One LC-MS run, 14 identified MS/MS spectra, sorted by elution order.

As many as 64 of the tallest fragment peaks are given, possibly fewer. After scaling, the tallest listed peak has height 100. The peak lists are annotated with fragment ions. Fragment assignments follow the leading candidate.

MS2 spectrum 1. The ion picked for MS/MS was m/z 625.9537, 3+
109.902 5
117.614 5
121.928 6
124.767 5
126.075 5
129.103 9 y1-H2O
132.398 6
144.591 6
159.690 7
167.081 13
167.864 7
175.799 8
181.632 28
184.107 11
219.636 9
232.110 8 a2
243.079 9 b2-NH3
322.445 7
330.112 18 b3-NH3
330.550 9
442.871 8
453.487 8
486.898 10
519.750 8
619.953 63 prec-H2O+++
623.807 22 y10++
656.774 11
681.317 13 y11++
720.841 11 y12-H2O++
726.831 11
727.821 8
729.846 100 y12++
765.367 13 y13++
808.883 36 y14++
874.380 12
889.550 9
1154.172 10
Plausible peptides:
  QMSAPDQEAERNDKEK (0.90)
Precursor error: -1.9 ppm | Backbone bonds with an ion: 5 of 15 | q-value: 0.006 | Stretches of unproven order: Q1-M2, Q7-K16

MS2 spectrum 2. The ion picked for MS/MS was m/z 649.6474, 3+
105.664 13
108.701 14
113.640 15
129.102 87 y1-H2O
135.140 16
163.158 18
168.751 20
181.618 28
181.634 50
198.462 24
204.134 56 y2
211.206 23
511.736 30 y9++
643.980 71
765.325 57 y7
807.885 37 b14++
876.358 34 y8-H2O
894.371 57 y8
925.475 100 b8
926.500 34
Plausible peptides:
  RPLLENSDKESSEEEGK (0.90)
Precursor error: -1.3 ppm | Backbone bonds with an ion: 5 of 16 | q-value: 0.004 | Stretches of unproven order: R1-D8, S11-E14, G16-K17

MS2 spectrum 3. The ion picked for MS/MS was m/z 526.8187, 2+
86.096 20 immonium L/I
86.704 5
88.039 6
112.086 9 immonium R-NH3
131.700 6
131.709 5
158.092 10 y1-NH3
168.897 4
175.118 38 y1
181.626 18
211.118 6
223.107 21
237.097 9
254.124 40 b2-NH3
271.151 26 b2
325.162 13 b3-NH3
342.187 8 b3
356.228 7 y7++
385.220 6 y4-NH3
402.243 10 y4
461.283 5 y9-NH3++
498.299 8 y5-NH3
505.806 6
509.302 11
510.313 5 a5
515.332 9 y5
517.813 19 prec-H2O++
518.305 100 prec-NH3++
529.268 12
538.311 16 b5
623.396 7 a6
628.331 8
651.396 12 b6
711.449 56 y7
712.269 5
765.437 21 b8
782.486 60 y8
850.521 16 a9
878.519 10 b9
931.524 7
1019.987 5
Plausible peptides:
  NRAPVLGGLR (0.99)
Precursor error: -2.1 ppm | Backbone bonds with an ion: 6 of 9 | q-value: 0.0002 | Stretches of unproven order: N1-R2, P4-V5

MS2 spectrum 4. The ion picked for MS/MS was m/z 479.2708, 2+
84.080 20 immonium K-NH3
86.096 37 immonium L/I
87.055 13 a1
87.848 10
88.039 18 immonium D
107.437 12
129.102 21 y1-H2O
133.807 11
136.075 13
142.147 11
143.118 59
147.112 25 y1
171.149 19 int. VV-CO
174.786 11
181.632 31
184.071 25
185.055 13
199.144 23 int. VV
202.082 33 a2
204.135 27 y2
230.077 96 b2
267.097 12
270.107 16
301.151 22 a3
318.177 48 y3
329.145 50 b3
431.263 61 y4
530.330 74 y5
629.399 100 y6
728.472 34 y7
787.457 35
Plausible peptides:
  NDVVVLNGK (0.99)
Precursor error: -2.1 ppm | Backbone bonds with an ion: 7 of 8 | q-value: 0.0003 | Stretches of unproven order: N1-D2

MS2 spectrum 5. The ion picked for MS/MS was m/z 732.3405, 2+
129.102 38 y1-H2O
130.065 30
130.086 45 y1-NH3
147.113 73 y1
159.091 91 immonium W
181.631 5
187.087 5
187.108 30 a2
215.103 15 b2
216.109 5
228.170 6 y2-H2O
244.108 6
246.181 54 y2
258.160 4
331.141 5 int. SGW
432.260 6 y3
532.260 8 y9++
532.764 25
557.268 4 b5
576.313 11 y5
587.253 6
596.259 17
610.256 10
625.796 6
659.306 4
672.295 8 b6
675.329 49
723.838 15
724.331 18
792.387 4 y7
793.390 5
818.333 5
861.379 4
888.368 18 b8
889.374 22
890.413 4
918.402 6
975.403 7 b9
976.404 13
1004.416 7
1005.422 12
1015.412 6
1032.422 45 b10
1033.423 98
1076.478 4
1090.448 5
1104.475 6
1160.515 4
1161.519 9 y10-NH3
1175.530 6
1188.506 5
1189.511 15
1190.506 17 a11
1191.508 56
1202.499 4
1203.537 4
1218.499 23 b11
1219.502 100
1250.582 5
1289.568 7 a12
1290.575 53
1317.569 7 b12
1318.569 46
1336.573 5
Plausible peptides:
  DVADRDSESGWVK (0.99)
Precursor error: -1.6 ppm | Backbone bonds with an ion: 9 of 12 | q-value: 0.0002 | Stretches of unproven order: D1-V2, A3-D4, S7-E8

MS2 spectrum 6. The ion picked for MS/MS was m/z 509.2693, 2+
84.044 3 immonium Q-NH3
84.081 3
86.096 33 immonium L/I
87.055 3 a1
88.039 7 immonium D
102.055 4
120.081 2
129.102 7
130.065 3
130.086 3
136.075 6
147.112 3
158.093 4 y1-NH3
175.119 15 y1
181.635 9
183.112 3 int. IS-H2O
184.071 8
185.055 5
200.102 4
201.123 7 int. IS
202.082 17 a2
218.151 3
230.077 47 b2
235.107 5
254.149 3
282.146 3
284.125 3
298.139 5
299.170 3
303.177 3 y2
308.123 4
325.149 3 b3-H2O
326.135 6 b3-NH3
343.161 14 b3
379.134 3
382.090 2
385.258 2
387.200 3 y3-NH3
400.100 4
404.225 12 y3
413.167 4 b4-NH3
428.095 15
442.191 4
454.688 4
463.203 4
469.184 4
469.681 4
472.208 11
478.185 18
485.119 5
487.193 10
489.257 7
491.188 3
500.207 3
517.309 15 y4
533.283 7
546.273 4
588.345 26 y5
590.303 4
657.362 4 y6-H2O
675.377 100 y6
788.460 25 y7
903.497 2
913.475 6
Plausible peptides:
  NDISALTQR (0.99)
Precursor error: -1.0 ppm | Backbone bonds with an ion: 7 of 8 | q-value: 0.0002 | Stretches of unproven order: N1-D2

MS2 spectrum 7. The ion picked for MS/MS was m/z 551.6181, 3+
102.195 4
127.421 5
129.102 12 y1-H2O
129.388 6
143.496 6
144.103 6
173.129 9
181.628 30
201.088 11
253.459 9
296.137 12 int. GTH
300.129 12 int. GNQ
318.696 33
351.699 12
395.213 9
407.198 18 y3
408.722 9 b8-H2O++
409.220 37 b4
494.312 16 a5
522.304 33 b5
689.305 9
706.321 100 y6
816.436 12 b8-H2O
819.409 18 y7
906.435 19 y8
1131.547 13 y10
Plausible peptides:
  LGTHLPQSLGNQMEK (0.90)
Precursor error: -1.6 ppm | Backbone bonds with an ion: 6 of 14 | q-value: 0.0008 | Stretches of unproven order: L1-H4, P6-Q7, G10-Q12, M13-K15

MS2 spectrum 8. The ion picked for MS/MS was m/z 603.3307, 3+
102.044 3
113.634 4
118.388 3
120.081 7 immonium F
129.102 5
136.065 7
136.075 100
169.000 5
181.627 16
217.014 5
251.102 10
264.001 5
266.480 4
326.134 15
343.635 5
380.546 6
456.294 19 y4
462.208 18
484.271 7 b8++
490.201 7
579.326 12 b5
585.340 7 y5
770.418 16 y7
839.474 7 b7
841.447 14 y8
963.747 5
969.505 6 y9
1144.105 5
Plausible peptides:
  KEIAHFLQAGQEPIAR (0.90)
Precursor error: -2.1 ppm | Backbone bonds with an ion: 6 of 15 | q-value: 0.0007 | Stretches of unproven order: K1-H5, F6-L7, G10-Q11, P13-R16

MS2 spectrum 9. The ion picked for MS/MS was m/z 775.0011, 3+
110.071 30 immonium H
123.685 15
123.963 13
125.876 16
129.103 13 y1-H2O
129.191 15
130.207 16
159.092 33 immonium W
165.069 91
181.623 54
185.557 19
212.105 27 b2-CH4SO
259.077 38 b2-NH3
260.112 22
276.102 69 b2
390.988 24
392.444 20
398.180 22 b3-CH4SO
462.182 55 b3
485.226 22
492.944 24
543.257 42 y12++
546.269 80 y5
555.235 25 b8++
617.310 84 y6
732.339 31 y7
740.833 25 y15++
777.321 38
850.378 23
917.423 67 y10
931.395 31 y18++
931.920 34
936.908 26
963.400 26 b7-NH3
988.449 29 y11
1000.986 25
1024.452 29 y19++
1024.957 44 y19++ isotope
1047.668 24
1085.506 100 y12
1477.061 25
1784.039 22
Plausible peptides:
  M[+15.9949]QWYAFHEEPAGGADAPNGMK (0.99)
Precursor error: -0.8 ppm | Backbone bonds with an ion: 10 of 20 | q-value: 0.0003 | Stretches of unproven order: M1-Q2, Y4-F6, H7-E8, G12-A14, P17-K21

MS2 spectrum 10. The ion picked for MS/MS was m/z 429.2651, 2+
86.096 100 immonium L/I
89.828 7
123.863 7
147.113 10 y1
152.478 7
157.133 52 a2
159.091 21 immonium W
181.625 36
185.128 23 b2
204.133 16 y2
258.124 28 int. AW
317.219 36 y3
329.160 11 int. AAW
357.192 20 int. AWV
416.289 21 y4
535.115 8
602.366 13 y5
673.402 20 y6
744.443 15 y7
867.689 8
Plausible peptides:
  LAAWVLGK (0.99)
Precursor error: -1.7 ppm | Backbone bonds with an ion: 7 of 7 | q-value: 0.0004 | Stretches of unproven order: none

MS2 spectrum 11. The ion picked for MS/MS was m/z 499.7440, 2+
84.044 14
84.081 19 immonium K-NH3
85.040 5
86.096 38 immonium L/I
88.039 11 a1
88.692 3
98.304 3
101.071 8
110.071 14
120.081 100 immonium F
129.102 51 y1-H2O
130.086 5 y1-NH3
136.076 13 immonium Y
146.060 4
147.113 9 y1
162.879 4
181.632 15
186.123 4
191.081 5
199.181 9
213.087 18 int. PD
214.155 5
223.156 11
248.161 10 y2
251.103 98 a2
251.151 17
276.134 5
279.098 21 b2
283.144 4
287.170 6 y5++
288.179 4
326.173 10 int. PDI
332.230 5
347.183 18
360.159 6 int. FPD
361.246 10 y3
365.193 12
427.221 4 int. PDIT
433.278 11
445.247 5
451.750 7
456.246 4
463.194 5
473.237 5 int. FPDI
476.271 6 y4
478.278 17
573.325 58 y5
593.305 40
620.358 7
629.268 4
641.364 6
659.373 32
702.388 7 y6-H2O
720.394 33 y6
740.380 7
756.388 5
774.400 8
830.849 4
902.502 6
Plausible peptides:
  DYFPDITK (0.99)
Precursor error: -2.2 ppm | Backbone bonds with an ion: 6 of 7 | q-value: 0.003 | Taxon: Arabidopsis thaliana | Stretches of unproven order: D1-Y2
Probable second peptide in the scan: HLNLDFQLIKDPETGKK, charge 4, m/z 499.78; its peaks: b2 251.151, y3 332.230, b3 365.193, y4 433.278, b4 478.278, b5 593.305, y6 659.373, y7 774.400, y8 902.502

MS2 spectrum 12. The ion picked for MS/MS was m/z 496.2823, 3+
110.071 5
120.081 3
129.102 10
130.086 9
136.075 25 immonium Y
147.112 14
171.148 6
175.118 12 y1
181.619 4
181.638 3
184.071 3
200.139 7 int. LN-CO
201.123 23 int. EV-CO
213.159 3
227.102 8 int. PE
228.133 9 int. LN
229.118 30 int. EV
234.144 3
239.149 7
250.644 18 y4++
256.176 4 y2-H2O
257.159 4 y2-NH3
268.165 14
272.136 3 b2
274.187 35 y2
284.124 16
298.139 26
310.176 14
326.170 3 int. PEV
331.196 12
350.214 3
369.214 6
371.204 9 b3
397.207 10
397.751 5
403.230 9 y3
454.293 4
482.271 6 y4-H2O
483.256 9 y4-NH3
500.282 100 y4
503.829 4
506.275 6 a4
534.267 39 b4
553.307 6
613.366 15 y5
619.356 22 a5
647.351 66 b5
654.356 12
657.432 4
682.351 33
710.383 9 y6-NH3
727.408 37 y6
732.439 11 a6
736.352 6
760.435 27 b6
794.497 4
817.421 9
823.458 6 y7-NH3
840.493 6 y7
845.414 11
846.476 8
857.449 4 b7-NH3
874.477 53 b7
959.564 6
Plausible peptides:
  RDVYLLNLPEVR (0.99)
Precursor error: -3.6 ppm | Backbone bonds with an ion: 10 of 11 | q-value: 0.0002 | Stretches of unproven order: R1-D2

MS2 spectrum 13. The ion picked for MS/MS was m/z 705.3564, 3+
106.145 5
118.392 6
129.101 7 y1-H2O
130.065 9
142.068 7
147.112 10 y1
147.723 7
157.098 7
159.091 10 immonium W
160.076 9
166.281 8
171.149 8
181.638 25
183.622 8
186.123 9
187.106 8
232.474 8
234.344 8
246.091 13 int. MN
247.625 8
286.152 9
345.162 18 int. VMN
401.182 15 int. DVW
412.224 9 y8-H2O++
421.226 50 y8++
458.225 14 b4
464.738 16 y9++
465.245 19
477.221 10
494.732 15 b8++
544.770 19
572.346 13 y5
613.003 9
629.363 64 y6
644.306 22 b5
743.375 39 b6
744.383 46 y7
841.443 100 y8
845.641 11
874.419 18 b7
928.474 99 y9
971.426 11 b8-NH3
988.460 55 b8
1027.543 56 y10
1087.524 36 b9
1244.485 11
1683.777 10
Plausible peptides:
  DKDVWVMNVVSPDGPNTLK (0.99)
Precursor error: -1.9 ppm | Backbone bonds with an ion: 12 of 18 | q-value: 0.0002 | Taxon: Arabidopsis thaliana | Stretches of unproven order: D1-V4, P15-L18

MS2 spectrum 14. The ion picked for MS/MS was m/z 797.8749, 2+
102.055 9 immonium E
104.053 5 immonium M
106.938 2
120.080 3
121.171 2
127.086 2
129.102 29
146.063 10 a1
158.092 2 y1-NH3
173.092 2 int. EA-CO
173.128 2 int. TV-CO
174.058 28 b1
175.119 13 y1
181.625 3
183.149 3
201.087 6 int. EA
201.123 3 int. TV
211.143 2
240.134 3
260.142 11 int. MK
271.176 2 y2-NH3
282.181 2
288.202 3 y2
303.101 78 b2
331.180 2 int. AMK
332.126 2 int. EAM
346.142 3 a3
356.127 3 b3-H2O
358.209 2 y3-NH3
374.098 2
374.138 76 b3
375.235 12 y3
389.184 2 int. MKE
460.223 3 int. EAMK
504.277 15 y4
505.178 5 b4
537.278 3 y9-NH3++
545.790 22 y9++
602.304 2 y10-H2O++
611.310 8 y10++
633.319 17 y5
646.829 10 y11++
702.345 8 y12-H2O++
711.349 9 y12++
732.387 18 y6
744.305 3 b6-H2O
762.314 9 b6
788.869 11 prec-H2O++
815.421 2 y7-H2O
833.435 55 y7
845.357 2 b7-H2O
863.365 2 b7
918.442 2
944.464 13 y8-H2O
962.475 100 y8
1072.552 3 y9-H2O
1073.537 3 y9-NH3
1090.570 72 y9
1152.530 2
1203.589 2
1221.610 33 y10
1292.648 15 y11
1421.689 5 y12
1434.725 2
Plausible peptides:
  [+42.0106]-MEAMKETVEESLR (0.99)
Precursor error: -1.6 ppm | Backbone bonds with an ion: 12 of 12 | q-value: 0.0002 | Stretches of unproven order: none

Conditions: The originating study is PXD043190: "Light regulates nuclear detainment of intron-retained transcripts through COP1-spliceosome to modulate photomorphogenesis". Sample from Arabidopsis thaliana. Sample details: genotype: DCS3 overexpression (HA tag); treatment: immunoprecipitation bait DCS3 (HA tag). Peptides were generated by digestion with trypsin. Fragmentation was carried out by HCD, with Orbitrap Fusion as the instrument.